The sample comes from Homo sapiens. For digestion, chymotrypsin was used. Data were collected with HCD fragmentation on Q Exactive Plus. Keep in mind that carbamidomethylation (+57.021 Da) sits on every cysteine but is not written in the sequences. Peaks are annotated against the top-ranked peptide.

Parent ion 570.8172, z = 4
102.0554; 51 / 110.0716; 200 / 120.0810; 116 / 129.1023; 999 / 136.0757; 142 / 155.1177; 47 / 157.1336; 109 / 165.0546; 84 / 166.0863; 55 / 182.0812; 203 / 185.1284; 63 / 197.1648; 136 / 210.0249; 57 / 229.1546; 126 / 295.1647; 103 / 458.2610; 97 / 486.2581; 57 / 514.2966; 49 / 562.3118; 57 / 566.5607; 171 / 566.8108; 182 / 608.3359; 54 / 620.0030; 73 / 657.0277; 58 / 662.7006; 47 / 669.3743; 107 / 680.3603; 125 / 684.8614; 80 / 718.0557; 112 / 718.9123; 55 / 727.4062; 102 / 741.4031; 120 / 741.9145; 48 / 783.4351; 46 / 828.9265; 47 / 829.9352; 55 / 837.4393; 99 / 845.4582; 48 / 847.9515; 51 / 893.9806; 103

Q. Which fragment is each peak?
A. 182.08 -> y1 +Y, 295.16 -> y2 +L, 669.37 -> y12++, 718.91 -> y13++ +V, 783.44 -> y14++ +E, 847.95 -> y15++ +E, 608.34 -> y16+++ +K, 680.36 -> y18+++ +SE, 718.06 -> y19+++ +I, 458.26 -> b4, 837.44 -> b15++, 893.98 -> b16++ +I, 662.70 -> b18+++ +KA, 828.93 -> b15-NH3++, 566.56 -> precursor-NH3++++, 486.26 -> int. KEEV, 102.06 -> immonium E, 136.08 -> immonium Y, 566.81 -> precursor-NH3++++ 13C

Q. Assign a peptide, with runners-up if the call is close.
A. {"KISEKEEVTTREVSGIKALY": "confident"}